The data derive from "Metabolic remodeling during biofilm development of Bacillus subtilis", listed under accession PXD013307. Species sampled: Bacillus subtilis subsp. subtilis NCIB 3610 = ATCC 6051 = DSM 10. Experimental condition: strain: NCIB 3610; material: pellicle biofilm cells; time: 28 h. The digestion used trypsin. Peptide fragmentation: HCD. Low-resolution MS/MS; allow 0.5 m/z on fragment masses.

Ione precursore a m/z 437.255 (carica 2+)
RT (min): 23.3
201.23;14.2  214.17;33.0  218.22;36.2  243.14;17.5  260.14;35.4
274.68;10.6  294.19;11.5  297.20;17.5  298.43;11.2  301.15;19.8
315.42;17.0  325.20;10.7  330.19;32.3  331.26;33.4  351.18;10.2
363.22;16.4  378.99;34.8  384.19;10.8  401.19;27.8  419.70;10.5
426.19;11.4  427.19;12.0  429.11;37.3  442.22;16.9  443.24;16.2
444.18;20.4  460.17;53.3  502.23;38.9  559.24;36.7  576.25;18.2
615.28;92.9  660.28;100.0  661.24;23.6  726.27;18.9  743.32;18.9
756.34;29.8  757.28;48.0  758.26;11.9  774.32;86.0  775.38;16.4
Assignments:
- y2 +AK, 218.22
- y3 +I, 331.26
- y4 +E, 460.17
- y5 +V, 559.24
- y6 +T, 660.28
- y7 +N, 774.32
- b2 +VN, 214.17
- y4-18, 442.22
- y7-18, 756.34
- b3-18, 297.20
- y6 13C, 661.24
- y7 13C, 775.38
Best candidate: VNTVEIAK
How sure: 99%
Modifications: none
Molecular formula: C38H68N10O13
Theoretical neutral mass: 872.4967 Da
Matched intensity: 43%
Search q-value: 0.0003
Protein: Biotin synthase (bioB, P53557)
Protein positions: 187-194
Observed mass: 872.495 Da
Order not fixed by the main ion series: A7-K8